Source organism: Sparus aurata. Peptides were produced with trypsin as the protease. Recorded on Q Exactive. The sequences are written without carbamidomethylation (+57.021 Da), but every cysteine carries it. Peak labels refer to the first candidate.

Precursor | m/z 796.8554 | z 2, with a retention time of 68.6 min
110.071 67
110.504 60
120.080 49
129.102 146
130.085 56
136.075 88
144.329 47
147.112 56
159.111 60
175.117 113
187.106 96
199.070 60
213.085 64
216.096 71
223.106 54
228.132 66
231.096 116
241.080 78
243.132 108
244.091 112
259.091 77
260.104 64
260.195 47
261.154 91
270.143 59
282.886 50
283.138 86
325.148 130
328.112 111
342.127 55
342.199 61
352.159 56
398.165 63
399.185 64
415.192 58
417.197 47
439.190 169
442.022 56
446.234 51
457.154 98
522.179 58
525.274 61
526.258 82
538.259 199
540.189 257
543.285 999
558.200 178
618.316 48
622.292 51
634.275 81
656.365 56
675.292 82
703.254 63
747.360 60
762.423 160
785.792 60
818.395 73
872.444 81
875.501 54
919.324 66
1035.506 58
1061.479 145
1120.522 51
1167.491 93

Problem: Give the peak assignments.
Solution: {"147.112": "y1 +K", "261.154": "y2 +N", "446.234": "y4 +GQ", "543.285": "y5 +P", "656.365": "y6 +I", "872.444": "y8 +DT", "1035.506": "y9 +Y", "199.070": "b2 +(pyro)-QS", "328.112": "b3 +E", "457.154": "b4 +E", "558.200": "b5 +T", "129.102": "y1-H2O", "130.085": "y1-NH3", "526.258": "y5-NH3", "540.189": "b5-H2O", "703.254": "b6-H2O", "919.324": "b8-H2O", "283.138": "internal PGQ", "136.075": "Y immonium"}

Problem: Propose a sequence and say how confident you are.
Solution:
- (pyro)-QSEETYDTIPGQNK - almost certain
Looks chimeric with: SVTELNEALSNEER, 2+, precursor 795.88. Ions: y1 175.117, b2 187.106, b4 417.197, y5 634.275, y6 747.360, y7 818.395, y9 1061.479